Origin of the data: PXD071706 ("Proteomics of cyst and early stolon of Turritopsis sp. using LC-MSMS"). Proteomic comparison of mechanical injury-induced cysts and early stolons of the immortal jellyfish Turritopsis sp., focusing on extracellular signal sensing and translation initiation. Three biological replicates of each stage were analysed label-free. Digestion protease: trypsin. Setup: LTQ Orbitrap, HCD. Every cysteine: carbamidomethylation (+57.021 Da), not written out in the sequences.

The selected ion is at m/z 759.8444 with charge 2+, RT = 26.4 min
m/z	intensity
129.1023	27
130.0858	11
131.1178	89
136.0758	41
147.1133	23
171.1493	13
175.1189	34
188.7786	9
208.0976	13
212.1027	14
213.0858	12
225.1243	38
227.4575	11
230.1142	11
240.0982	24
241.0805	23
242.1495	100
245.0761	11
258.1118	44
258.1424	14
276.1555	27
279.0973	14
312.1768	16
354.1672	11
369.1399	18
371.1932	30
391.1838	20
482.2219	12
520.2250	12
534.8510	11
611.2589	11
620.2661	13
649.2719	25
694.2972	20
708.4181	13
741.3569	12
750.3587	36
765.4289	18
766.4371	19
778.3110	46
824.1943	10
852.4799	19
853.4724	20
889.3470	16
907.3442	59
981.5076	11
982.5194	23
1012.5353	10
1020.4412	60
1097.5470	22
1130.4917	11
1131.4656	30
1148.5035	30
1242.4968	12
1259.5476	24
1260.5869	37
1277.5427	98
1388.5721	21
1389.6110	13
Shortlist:
  LQEQLEEEEDEK (confidence 99%)
Precursor error: +0.6 ppm
Share of listed intensity explained: 51%
Stretches of unproven order: L1-Q2
Fragment matches: y1-H2O (129.1023); y1-NH3 (130.0858); y1 (147.1133); b2-NH3 (225.1243); b2 (242.1495); int ED (245.0761); y2-H2O (258.1424); y2 (276.1555); b3-NH3 (354.1672); b3 (371.1932); y3 (391.1838); b4-NH3 (482.2219); y4 (520.2250); y5 (649.2719); y11-H2O++ (694.2972); y6 (778.3110); y7-H2O (889.3470); y7 (907.3442); y8 (1020.4412); y9-H2O (1130.4917); y9-NH3 (1131.4656); y9 (1148.5035); y10 (1277.5427); y11-NH3 (1388.5721)